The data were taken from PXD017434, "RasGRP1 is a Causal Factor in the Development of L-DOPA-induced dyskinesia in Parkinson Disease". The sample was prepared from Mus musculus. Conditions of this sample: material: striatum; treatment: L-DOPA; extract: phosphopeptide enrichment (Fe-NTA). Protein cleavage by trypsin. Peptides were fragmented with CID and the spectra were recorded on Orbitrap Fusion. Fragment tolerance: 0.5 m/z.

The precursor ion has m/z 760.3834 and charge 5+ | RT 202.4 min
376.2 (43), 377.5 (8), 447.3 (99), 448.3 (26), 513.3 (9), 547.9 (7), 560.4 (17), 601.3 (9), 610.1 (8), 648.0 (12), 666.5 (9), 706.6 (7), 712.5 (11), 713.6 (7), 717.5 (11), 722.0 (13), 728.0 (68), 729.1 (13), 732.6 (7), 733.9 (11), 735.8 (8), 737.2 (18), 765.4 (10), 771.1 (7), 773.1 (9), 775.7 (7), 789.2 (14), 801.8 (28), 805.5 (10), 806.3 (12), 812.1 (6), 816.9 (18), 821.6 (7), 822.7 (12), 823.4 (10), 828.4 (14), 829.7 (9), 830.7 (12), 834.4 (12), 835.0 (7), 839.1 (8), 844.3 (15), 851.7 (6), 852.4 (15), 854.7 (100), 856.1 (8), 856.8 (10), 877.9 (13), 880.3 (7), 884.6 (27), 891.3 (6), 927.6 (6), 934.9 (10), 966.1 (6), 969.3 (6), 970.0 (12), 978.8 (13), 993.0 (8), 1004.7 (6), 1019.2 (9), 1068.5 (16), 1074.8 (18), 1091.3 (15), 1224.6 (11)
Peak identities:
y1+ +K(tmt): 376.2
y2+ +A: 447.3
y3+ +L: 560.4
y6+ +SAS: 805.5
y12++: 717.5
b15++: 934.9
b16++ +S: 978.8
b18++ +PQ: 1091.3
b9-H3PO4++: 547.9
b11-H3PO4++: 648.0
b16-H2O++: 969.3
b21-H2O++: 1224.6
y2+ isotope: 448.3
What it could be: {"(tmt)-HLSNVSS(ph)TGSIDM(ox)VDSPQLATLADEVSASLAK(tmt)": "25%", "(tmt)-HLSNVS(ph)STGSIDM(ox)VDSPQLATLADEVSASLAK(tmt)": "20%", "(tmt)-HLS(ph)NVSSTGSIDM(ox)VDSPQLATLADEVSASLAK(tmt)": "15%", "(tmt)-HLSNVSST(ph)GSIDM(ox)VDSPQLATLADEVSASLAK(tmt)": "15%"}
Localization is not certain.